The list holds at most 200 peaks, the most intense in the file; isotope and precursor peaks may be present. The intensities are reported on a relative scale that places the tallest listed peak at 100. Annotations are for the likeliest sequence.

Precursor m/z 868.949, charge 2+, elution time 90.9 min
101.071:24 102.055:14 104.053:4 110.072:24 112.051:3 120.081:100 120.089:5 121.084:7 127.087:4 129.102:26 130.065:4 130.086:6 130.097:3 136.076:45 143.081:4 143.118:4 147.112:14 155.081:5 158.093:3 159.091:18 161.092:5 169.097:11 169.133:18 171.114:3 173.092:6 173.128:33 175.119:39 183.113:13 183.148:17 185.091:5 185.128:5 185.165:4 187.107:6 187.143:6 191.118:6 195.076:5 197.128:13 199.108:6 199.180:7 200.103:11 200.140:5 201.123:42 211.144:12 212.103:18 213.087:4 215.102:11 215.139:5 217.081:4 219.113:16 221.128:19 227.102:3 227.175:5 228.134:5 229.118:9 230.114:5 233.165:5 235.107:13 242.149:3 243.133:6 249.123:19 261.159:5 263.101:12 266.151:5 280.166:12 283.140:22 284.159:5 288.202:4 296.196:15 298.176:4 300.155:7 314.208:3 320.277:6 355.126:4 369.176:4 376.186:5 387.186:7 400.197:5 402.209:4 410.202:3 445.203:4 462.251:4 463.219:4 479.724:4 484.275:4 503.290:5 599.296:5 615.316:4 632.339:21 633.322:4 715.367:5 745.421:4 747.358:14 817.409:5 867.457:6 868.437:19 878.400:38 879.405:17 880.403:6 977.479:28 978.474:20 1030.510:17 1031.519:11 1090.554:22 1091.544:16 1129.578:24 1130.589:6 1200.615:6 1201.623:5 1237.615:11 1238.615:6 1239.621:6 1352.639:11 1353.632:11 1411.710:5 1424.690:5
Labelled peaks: 175.119 y1 +R, 288.202 y2 +L, 503.290 y4 +QS, 632.339 y5 +E, 747.358 y6 +D, 878.400 y7 +M, 977.479 y8 +V, 1090.554 y9 +L, 1237.615 y10 +F, 1352.639 y11 +D, 201.123 b2 +IS, 314.208 b3 +L, 158.093 y1-NH3, 615.316 y5-NH3, 183.113 b2-H2O, 296.196 b3-H2O, 173.128 a2, 300.155 LAD internal, 376.186 DFL internal, 387.186 SLAD internal, 101.071 imm. Q, 102.055 imm. E, 104.053 imm. M, 120.081 imm. F, 121.084 imm. F M+1, 879.405 y7 M+1, 880.403 y7 M+2, 978.474 y8 M+1, 1238.615 y10 M+1, 1239.621 y10 M+2, 1353.632 y11 M+1
Assignment: ISLADFLVMDEQSLR
Reliability: secure, 99%
Alternative assignments: none
Calculated mass: 1735.8815 Da | Backbone bonds with an ion: 12 of 14 | Source protein: GH09064p (Gasz, Q7K5K0) | Location: 290-304 | Species: Drosophila melanogaster | Observed mass: 1735.883 Da | Residues whose order the peaks leave open: I1-S2, Q12-S13

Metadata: Sample origin: Drosophila melanogaster. Proteolysis: trypsin. Acquisition: HCD on Q Exactive.